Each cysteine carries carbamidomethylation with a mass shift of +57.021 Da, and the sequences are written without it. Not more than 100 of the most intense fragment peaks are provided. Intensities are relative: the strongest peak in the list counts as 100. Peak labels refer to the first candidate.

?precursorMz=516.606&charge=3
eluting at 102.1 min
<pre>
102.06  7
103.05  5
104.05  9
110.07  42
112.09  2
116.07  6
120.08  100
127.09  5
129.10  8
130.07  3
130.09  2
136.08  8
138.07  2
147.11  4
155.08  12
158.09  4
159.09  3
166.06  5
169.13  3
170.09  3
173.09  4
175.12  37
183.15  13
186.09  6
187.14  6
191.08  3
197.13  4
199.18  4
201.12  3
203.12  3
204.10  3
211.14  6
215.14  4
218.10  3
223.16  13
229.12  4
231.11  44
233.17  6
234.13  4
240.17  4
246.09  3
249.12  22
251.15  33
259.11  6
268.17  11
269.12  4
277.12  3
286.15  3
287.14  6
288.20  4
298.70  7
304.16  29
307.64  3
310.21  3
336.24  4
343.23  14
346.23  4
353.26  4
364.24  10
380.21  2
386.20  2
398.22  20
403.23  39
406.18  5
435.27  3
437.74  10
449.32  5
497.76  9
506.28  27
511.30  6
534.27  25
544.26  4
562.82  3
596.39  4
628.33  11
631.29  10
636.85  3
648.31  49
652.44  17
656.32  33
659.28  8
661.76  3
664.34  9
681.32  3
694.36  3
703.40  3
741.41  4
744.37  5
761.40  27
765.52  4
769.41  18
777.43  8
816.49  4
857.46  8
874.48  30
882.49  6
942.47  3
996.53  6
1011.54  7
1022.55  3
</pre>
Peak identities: 175.12 y1 +R; 304.16 y2 +E; 403.23 y3 +V; 534.27 y4 +M; 648.31 y5 +N; 761.40 y6 +I; 874.48 y7 +L; 437.74 y7(2+); 1011.54 y8 +H; 506.28 y8(2+); 562.82 y9(2+) +L; 277.12 b2 +EF; 158.09 y1-NH3; 286.15 y2-H2O; 287.14 y2-NH3; 386.20 y3-NH3; 631.29 y5-NH3; 744.37 y6-NH3; 857.46 y7-NH3; 497.76 y8-NH3(2+); 259.11 b2-H2O; 406.18 b3-H2O; 656.32 b5-H2O; 769.41 b6-H2O; 882.49 b7-H2O; 996.53 b8-H2O; 102.06 a1; 249.12 a2; 201.12 int. VE-CO; 218.10 int. NM-CO; 223.16 int. LH-CO; 229.12 int. VE; 246.09 int. NM; 251.15 int. LH; 364.24 int. LHL; 398.22 int. FLH; 511.30 int. FLHL; 104.05 Imm-M; 110.07 Imm-H; 112.09 Imm-R-NH3; 120.08 Imm-F
Plausible peptides:
* EFFLHLINMVER: 99%
Formula: C72H110N18O18S; Explained intensity: 67%; Source protein: Ubiquitin carboxyl-terminal hydrolase 5 (USP5, P45974); Protein positions: 438-449

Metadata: The sample was taken from Homo sapiens. Sample details: material: bladder tissue; method: LC-MS/MS, Q Exactive HF. Ion dissociation was performed by HCD.